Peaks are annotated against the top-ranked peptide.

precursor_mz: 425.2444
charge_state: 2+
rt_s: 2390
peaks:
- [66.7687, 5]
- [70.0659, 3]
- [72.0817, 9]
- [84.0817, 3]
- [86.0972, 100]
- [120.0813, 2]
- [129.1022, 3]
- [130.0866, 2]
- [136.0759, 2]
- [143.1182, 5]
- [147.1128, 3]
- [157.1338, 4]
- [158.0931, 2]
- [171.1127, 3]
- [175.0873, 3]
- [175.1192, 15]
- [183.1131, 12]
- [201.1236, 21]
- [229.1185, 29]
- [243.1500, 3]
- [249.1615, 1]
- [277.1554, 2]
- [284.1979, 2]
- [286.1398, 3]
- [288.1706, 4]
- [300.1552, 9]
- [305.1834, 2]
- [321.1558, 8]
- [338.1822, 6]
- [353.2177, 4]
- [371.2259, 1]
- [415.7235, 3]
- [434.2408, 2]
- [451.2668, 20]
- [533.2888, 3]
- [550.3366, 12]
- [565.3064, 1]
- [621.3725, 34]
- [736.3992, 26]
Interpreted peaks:
| m/z | ion |
|---|---|
| 72.0817 | Imm-V |
| 86.0972 | Imm-L/I |
| 136.0759 | Imm-Y |
| 143.1182 | AV-CO internal |
| 158.0931 | y_1-NH3 |
| 171.1127 | AV internal |
| 175.1192 | y_1 |
| 201.1236 | a_2 |
| 229.1185 | b_2 |
| 249.1615 | IY-CO internal |
| 277.1554 | IY internal |
| 284.1979 | AVI internal |
| 286.1398 | DAV internal |
| 300.1552 | b_3 |
| 321.1558 | y_2-NH3 |
| 338.1822 | y_2 |
| 434.2408 | y_3-NH3 |
| 451.2668 | y_3 |
| 550.3366 | y_4 |
| 621.3725 | y_5 |
| 736.3992 | y_6 |
Rank 1: LDAVIYR, almost certain, 99%
PTMs: none; Elemental formula: C39H64N10O11; Calculated mass: 848.4756 Da; Intensity explained: 84%; Bonds covered: 6 of 6; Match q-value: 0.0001; Protein match: Small ribosomal subunit protein uS4 (rpsD, A1BA23); Residues: 96-102; Species: Paracoccus denitrificans; Measured neutral mass: 848.474 Da; Order taken from the database: none

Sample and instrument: The origin of the sample is Paracoccus denitrificans PD1222. The sample: strain: PD1222; material: cells; time: mid-exponential phase; extract: SDS lysate, tryptic peptides (SP3). The protein sample was treated with trypsin for digestion. Instrument for these spectra: Q Exactive.